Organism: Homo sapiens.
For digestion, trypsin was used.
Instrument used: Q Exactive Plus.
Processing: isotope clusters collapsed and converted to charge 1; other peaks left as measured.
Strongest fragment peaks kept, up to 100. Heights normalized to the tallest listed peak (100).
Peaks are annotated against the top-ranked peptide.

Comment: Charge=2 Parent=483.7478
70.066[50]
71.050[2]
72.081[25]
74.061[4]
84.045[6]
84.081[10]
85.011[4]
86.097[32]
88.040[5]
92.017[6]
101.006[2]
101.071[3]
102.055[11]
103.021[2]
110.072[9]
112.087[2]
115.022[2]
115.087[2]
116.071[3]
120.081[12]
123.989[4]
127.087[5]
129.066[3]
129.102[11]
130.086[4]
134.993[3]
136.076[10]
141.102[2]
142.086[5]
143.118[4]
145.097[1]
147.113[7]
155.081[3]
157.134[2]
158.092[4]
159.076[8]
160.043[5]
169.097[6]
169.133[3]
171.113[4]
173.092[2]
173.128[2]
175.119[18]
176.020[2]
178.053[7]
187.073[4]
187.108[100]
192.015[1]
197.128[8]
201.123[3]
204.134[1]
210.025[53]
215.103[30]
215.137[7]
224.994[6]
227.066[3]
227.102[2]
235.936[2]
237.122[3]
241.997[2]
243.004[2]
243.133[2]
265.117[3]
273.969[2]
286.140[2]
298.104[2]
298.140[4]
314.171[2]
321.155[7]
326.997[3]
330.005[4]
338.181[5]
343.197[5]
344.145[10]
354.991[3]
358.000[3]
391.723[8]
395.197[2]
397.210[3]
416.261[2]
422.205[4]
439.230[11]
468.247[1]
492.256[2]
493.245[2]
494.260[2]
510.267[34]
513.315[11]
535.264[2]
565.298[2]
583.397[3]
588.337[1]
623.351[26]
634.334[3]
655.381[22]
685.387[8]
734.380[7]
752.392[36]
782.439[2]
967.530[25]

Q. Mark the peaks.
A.
mz,ion
175.119,y1
338.181,y2
439.230,y3
510.267,y4
623.351,y5
752.392,y6
215.103,b2
344.145,b3
158.092,y1-NH3
321.155,y2-NH3
422.205,y3-NH3
492.256,y4-H2O
493.245,y4-NH3
734.380,y6-H2O
88.040,a1
187.108,a2
145.097,int. AT-CO
155.081,int. AT-H2O
173.092,int. AT
215.137,int. EI-CO
237.122,int. TY-CO
243.133,int. EI
265.117,int. TY
314.171,int. EIA
72.081,immonium V
74.061,immonium T
84.045,immonium E-H2O
86.097,immonium L/I
102.055,immonium E
112.087,immonium R-NH3
136.076,immonium Y

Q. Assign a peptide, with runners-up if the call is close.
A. DVEIATYR 99%